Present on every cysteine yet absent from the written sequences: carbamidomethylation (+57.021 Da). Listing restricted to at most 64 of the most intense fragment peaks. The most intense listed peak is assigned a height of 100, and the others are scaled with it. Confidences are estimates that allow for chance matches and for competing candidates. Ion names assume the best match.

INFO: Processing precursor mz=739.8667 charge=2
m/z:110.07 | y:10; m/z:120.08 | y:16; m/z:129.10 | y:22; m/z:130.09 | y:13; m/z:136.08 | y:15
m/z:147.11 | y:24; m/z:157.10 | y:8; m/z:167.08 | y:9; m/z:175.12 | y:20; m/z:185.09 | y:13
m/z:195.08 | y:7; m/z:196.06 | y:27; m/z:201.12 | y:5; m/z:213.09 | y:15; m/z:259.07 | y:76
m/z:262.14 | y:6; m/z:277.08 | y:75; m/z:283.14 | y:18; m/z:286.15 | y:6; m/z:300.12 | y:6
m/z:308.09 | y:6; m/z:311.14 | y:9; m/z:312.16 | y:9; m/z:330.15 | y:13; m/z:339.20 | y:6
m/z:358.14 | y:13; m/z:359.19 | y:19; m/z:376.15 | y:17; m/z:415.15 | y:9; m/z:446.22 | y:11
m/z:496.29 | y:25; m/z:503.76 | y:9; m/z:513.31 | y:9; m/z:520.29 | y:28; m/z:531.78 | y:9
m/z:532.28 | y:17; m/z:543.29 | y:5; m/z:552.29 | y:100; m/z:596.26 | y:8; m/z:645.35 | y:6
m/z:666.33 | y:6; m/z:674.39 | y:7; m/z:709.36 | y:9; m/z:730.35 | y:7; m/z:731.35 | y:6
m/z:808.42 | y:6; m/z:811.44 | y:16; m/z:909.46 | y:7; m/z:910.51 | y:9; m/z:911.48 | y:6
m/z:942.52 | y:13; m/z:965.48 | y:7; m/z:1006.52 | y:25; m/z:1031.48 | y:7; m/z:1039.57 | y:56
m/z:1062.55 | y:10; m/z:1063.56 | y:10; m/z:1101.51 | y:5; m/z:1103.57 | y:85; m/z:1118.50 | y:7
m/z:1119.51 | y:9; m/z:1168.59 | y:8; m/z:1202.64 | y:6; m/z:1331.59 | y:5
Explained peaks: 147.11 y(1) +K, 596.26 y(5), 709.36 y(6) +I, 808.42 y(7) +V, 1006.52 y(9) +PT, 503.76 y(9)(2+), 1103.57 y(10) +P, 552.29 y(10)(2+), 1202.64 y(11) +V, 277.08 b(2) +EM[Oxidation], 376.15 b(3) +V, 129.10 y(1)-H2O, 130.09 y(1)-NH3, 645.35 y(6)-CH4SO, 942.52 y(9)-CH4SO, 1039.57 y(10)-CH4SO, 520.29 y(10)-CH4SO(2+), 543.29 y(10)-H2O(2+), 213.09 b(2)-CH4SO, 259.07 b(2)-H2O, 312.16 b(3)-CH4SO, 358.14 b(3)-H2O, 731.35 prec-NH3(2+), 201.12 internal TV
Proposed peptides:
#1 EM[Oxidation]VPPTVIM[Oxidation]SSQK 99%
Modified residues: oxidation on M2 and oxidation on M9 | Calculated mass: 1477.7157 Da | Mass error: +2.2 ppm | Matched intensity: 60% | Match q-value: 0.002 | Taxon: Danio rerio

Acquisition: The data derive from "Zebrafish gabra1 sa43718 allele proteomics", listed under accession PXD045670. Organism: Danio rerio. Proteins were digested with trypsin. The data come from Q Exactive.